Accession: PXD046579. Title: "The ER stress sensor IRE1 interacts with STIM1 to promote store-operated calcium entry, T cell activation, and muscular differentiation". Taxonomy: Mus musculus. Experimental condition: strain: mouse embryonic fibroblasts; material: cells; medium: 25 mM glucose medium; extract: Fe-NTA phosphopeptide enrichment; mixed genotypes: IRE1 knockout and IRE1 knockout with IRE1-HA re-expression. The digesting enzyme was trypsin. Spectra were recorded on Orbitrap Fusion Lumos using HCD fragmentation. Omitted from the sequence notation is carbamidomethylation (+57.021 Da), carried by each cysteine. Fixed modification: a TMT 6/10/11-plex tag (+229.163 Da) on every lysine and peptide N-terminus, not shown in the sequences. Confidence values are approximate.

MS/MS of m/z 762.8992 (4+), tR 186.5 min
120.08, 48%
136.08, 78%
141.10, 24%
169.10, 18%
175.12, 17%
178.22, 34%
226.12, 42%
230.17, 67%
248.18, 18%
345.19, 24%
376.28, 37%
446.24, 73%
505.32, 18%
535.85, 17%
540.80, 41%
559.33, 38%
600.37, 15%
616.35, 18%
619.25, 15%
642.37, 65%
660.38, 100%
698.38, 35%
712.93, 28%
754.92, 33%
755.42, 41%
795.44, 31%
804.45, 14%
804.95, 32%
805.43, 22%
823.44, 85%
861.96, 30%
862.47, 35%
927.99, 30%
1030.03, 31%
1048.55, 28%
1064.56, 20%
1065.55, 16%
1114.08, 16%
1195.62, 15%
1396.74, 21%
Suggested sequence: TDITYPAGFMDVISIDKTGENFR
Certainty: 0.99
Mods: only the fixed ones | Elemental formula: C131[13C]8H216N30[15N]2O42S | Calculated monoisotopic mass: 3047.5680 Da | Intensity explained: 73% | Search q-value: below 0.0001 | Source protein: Small ribosomal subunit protein eS4 (Rps4x, P62702) | Residues: 78-100 | Species: Mus musculus
Fragment annotation:
120.08, 48% "imm F"
136.08, 78% "imm Y"
141.10, 24% "int. PA-CO"
169.10, 18% "int. PA"
175.12, 17% "y1"
178.22, 34% "?"
226.12, 42% "int. PAG"
230.17, 67% "whole tag"
248.18, 18% "?"
345.19, 24% "?"
376.28, 37% "?"
446.24, 73% "b2"
505.32, 18% "?"
535.85, 17% "?"
540.80, 41% "y7++"
559.33, 38% "b3"
600.37, 15% "?"
616.35, 18% "?"
619.25, 15% "int. PAGFMD"
642.37, 65% "b4-H2O"
660.38, 100% "b4"
698.38, 35% "y10++"
712.93, 28% "?"
754.92, 33% "y11++"
755.42, 41% "y11++ 13C"
795.44, 31% "y12-H2O++"
804.45, 14% "y12++"
804.95, 32% "?"
805.43, 22% "b5-H2O"
823.44, 85% "b5"
861.96, 30% "y13++"
862.47, 35% "y13++ 13C"
927.99, 30% "?"
1030.03, 31% "?"
1048.55, 28% "b8"
1064.56, 20% "?"
1065.55, 16% "?"
1114.08, 16% "?"
1195.62, 15% "b9"
1396.74, 21% "?"